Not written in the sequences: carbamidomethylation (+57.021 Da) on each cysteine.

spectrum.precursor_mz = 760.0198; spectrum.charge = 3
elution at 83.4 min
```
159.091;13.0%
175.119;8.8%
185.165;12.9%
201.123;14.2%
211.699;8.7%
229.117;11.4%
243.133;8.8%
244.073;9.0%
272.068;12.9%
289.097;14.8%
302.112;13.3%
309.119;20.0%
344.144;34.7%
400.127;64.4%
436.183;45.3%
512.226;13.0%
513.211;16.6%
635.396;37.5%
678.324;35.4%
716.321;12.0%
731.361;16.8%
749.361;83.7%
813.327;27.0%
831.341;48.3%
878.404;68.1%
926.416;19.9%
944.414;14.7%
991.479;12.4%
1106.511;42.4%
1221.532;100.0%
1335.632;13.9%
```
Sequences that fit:
* QCQLWDLLDDLEAK[GG]CEK (confident)
Intensity explained: 87%
Protein match: Ankyrin repeat and BTB/POZ domain-containing protein 1 (Abtb1, Q99LJ2)
Position in protein: 194-210
Neutral mass: 2277.038 Da
Residues whose order the peaks leave open: Q1-C2, Q3-W5, C15-K17
Peaks accounted for: 159.091: immonium W | 201.123: internal DL-CO | 229.117: internal DL | 243.133: internal LE | 272.068: b2-NH3 | 289.097: b2 | 302.112: internal WD | 344.144: internal LDD | 400.127: b3-NH3 | 436.183: y3 | 512.226: b4-H2O | 513.211: b4-NH3 | 678.324: y4 | 716.321: b5 | 731.361: y5-H2O | 749.361: y5 | 813.327: b6-H2O | 831.341: b6 | 878.404: y6 | 926.416: b7-H2O | 944.414: b7 | 991.479: y7 | 1106.511: y8 | 1221.532: y9

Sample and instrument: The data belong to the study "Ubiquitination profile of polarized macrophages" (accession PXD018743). Source species: Mus musculus. Sample conditions: material: macrophages; treatment: interleukin-4; extract: K-ε-GG ubiquitin remnant peptide enrichment. Digested with trypsin. MS2 spectra: HCD, acquired on Q Exactive.